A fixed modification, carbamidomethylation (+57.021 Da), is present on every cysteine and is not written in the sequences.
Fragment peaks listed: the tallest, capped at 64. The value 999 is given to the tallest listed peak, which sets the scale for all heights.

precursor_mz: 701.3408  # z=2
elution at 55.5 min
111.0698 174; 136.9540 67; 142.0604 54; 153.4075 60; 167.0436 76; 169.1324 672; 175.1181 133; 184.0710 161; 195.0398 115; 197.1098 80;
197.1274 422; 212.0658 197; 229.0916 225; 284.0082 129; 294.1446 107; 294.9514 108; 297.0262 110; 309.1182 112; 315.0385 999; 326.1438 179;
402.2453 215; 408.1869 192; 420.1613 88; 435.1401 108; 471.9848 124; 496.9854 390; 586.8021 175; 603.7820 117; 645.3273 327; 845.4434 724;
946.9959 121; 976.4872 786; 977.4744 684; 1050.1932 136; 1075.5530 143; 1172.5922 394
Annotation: y1 = 175.1181 | y3 = 402.2453 | y5 = 645.3273 | y7 = 845.4434 | y8 = 976.4872 | y9 = 1075.5530 | y10 = 1172.5922 | y10^2+ = 586.8021 | b2 = 229.0916 | b3 = 326.1438 | b2-NH3 = 212.0658 | b3-NH3 = 309.1182 | b4-NH3 = 408.1869 | int. PV-CO = 169.1324 | int. PV = 197.1274
Call: NNPVMSLQDQVR selected as M+1
Assignment confidence: very likely, 85%
Chemical formula: C57H97N19O20S
Monoisotopic mass: 1399.6878 Da
Matched intensity: 55%
Protein: Heparan sulfate 2-O-sulfotransferase 1 (HS2ST1, Q7LGA3)
Position in protein: 112-123
Neutral mass: 1400.667 Da (M+1 peak)
Order taken from the database: S6-L7, Q8-D9, Q10-V11

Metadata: The sample under study is from Homo sapiens. The digestion used trypsin. Precursors were fragmented using HCD.